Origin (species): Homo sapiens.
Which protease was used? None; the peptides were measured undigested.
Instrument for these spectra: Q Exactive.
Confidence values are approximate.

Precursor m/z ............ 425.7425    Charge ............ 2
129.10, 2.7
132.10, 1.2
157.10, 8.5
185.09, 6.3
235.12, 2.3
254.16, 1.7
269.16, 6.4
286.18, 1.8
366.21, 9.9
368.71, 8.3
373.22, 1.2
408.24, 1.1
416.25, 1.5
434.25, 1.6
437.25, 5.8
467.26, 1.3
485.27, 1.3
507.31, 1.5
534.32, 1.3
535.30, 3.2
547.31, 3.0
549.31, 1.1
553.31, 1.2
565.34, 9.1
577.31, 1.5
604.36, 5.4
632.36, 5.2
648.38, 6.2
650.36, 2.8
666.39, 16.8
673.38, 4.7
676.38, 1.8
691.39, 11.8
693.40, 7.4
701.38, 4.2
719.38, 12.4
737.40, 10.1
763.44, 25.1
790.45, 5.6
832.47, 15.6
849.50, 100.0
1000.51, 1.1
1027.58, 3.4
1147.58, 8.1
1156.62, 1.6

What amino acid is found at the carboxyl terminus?
Leucine or isoleucine [L/I].

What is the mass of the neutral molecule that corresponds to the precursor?
The expression (m/z − 1.00728) × 2 evaluates to 849.470 Da.

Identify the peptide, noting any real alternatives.
SPTKAPHL
Confidence: 99%

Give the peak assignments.
y1 (132.10) | a2 (157.10) | b2 (185.09) | y2 (269.16) | y3 (366.21) | y7-H2O++ (373.22) | int. KAPH (434.25) | y4 (437.25) | b5-H2O (467.26) | b5 (485.27) | y5 (565.34) | y6-H2O (648.38) | y6 (666.39) | a7 (691.39) | b7-H2O (701.38) | b7 (719.38) | y7 (763.44)

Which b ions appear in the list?
b2, b5 and b7.

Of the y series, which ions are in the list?
y1, y2, y3, y4, y5, y6 and y7.

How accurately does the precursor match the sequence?
The deviation from the calculated m/z of 425.7427 is -0.5 ppm.

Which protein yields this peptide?
Band 4.1-like protein 2 (EPB41L2, O43491), residues 598 to 605.